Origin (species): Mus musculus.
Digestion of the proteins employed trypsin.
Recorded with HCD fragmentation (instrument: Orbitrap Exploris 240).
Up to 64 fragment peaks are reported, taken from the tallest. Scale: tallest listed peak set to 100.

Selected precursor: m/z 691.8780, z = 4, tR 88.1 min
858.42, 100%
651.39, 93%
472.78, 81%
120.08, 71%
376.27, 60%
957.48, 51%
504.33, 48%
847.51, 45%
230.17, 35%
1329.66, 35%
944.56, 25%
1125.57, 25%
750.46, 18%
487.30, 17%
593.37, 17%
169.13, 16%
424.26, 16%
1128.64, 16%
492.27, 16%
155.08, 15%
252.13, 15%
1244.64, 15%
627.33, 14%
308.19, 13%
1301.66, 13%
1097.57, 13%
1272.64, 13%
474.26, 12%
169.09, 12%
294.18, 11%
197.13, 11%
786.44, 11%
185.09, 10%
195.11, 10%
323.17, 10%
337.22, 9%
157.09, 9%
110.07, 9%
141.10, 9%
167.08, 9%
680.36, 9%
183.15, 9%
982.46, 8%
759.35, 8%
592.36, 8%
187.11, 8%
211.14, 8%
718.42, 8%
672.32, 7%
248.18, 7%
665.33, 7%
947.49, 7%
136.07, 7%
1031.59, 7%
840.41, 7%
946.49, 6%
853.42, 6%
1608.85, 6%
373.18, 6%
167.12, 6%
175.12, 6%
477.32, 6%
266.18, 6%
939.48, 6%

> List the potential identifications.
VSVTAREDVPAFGPPLPSPPVFQK[TMT6plex]
Chance of being right: 0.99

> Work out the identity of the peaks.
imm F at 120.08, int. GP at 155.08, int. PS-CO at 157.09, int. PS-H2O at 167.08, int. PP-CO at 167.12, b2-H2O at 169.09, int. VP-CO at 169.13, int. PL-CO at 183.15, int. PS at 185.09, b2 at 187.11, int. PP at 195.11, int. VP at 197.13, int. PL at 211.14, intact tag at 230.17, int. GPP at 252.13, int. PPV at 294.18, int. PPL at 308.19, int. PAFG at 373.18, y1 at 376.27, y5 2+ at 424.26, y6 2+ at 472.78, y2-NH3 at 487.30, int. PPLPS at 492.27, y2 at 504.33, y3 at 651.39, b13 2+ at 665.33, y11 2+ at 718.42, y4 at 750.46, b8-H2O at 840.41, y5 at 847.51, b8 at 858.42, b9-H2O at 939.48, y6 at 944.56, b9 at 957.48, y7 at 1031.59, a11 at 1097.57, b11 at 1125.57, y8 at 1128.64, a12 at 1244.64, b12 at 1272.64, a13 at 1301.66, b13 at 1329.66

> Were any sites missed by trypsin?
Cleavage was missed after R6, for a total of 1.